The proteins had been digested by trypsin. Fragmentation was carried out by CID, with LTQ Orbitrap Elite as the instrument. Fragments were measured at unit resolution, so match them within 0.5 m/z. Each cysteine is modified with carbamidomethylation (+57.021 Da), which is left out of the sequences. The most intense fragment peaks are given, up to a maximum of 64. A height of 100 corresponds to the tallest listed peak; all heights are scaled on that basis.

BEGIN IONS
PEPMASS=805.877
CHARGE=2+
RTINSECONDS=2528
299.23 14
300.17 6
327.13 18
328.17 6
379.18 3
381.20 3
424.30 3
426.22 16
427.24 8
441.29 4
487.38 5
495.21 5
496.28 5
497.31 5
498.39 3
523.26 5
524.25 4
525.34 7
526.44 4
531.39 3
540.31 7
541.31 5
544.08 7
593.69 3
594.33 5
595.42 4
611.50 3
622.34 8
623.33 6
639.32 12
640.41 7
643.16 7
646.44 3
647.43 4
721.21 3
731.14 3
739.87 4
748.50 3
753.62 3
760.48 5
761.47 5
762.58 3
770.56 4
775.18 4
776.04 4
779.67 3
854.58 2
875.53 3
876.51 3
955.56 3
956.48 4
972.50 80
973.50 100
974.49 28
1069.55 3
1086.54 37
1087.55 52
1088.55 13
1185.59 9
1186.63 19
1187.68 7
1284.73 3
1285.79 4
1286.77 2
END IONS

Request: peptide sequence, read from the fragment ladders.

The precursor, m/z 805.877 with charge state 2+, has neutral mass 1609.739 Da.

The y ladder begins at 19.018 (water plus a proton) and is read from the C-terminus:
y 531.39: +512.37 = an unresolved gap
y 646.44: +115.05 = D
y 760.48: +114.04 = N
y 875.53: +115.05 = D
y 972.50: +96.97 = P
y 1086.54: +114.04 = N
y 1185.59: +99.05 = V
y 1284.73: +99.14 = V
Spacing between the final y ion and MH+: 326.02 = maybe Y + Y

b series from the N-terminal end, starting value H+ (1.007):
b2 327.13: +326.12 = maybe Y + Y
b3 426.22: +99.09 = V
b4 525.34: +99.12 = V
b5 639.32: +113.98 = N

So far the sequence reads <gap 326.12>VVNPDND<gap 512.37>, with masses in place of the unread parts.

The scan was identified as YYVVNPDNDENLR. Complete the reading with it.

The gap of 326.12 is YY, calculated 326.127.
The gap of 512.37 is ENLR, calculated 512.271.
Calculated mass 1609.737 Da; observed 1609.739 Da.

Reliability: 0.99
Assigned peaks:
| m/z | ion |
|---|---|
| 299.23 | a_2 |
| 327.13 | b_2 |
| 426.22 | b_3 |
| 497.31 | a_4 |
| 525.34 | b_4 |
| 531.39 | y_4 |
| 622.34 | b_5-17 |
| 639.32 | b_5 |
| 646.44 | y_5 |
| 760.48 | y_6 |
| 875.53 | y_7 |
| 972.50 | y_8 |
| 1069.55 | y_9-17 |
| 1086.54 | y_9 |
| 1185.59 | y_10 |
| 1284.73 | y_11 |